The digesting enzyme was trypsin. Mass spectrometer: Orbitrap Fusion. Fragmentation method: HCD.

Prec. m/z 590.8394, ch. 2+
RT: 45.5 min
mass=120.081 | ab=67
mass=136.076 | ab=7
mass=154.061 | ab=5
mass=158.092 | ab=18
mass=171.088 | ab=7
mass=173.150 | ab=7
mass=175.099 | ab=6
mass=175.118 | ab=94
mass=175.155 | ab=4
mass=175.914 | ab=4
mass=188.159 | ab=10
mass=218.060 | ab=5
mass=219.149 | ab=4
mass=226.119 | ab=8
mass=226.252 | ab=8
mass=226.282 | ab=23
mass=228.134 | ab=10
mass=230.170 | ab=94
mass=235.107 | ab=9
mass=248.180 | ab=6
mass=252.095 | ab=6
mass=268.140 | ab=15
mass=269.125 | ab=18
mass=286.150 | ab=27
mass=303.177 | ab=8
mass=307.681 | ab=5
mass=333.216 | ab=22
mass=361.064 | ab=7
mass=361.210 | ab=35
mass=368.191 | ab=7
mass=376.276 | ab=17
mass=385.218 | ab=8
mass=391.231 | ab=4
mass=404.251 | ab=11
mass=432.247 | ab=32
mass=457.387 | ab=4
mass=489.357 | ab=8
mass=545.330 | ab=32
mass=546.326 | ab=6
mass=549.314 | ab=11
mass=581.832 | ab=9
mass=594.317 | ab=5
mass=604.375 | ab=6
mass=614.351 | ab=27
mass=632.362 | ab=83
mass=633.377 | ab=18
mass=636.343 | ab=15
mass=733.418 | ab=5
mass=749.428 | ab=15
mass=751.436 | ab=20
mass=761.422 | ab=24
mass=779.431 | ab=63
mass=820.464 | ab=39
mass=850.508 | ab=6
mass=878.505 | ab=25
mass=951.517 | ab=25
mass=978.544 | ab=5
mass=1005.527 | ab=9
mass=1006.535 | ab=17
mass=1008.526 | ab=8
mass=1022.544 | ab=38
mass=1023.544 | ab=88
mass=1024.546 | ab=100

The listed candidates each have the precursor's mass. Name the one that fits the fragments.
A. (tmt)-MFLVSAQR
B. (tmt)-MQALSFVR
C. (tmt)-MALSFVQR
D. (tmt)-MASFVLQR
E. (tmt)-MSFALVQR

Candidate C.

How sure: 99%
Marked peaks:
  120.081 immonium F
  158.092 y(1)-NH3
  175.118 y(1)
  228.134 int. VQ
  230.170 tag ion
  235.107 int. SF
  286.150 y(2)-NH3
  303.177 y(2)
  333.216 a(1)
  361.210 b(1)
  385.218 y(3)-NH3
  404.251 a(2)
  432.247 b(2)
  545.330 b(3)
  549.314 y(4)
  581.832 parent-H2O^2
  614.351 b(4)-H2O
  632.362 b(4)
  636.343 y(5)
  749.428 y(6)
  751.436 a(5)
  761.422 b(5)-H2O
  779.431 b(5)
  820.464 y(7)
  850.508 a(6)
  878.505 b(6)